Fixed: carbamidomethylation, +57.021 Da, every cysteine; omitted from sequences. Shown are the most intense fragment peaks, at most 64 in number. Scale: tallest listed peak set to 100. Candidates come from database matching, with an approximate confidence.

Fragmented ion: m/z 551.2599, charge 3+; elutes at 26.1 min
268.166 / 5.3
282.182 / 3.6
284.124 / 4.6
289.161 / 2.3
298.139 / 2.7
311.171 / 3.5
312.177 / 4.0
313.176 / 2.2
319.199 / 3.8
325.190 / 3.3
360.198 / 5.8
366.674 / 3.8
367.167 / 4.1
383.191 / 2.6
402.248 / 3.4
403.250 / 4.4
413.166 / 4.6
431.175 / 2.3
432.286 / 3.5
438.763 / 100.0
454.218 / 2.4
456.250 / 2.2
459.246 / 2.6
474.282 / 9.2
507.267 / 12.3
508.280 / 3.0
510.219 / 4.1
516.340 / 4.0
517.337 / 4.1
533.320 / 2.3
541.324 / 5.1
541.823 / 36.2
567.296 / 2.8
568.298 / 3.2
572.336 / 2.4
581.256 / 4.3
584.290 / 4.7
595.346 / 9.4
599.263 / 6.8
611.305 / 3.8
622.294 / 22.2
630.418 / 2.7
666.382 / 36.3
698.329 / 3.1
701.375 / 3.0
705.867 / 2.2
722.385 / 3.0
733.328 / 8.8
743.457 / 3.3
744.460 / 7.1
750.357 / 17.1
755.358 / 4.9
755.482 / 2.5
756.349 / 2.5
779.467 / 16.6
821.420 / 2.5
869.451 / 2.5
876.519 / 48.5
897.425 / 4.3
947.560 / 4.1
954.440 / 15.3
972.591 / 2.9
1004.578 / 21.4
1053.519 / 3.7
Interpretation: ESVDPAVGFQDFQGR (very high)
PTMs: none
Calculated monoisotopic mass: 1650.7638 Da
Matched intensity: 27%
Backbone bonds with an ion: 8 of 14
Protein match: Succinate--CoA ligase [ADP-forming] subunit beta (sucC, Q1D6I9)
Species: Myxococcus xanthus
Identified fragments:
y_3 360.198
y_4 507.267
y_5 622.294
y_6 750.357
y_7 897.425
y_8 954.440
y_9 1053.519
y_11(2+) 611.305
b_4 431.175
b_6 599.263
b_7 698.329
b_8 755.358
y_6-17 733.328
y_6-18(2+) 366.674
y_6-17(2+) 367.167
b_3-18 298.139
b_4-18 413.166
b_5-18 510.219
b_6-18 581.256
internal PAV 268.166
internal DPA 284.124
internal VDPA 383.191

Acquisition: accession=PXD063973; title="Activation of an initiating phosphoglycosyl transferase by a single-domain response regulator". Sample: Myxococcus xanthus DK 1622. Recorded for this sample: strain: DK1622 background; material: cells. Digestion enzyme: trypsin. Peptides were fragmented with HCD and the spectra were recorded on Orbitrap Exploris 480.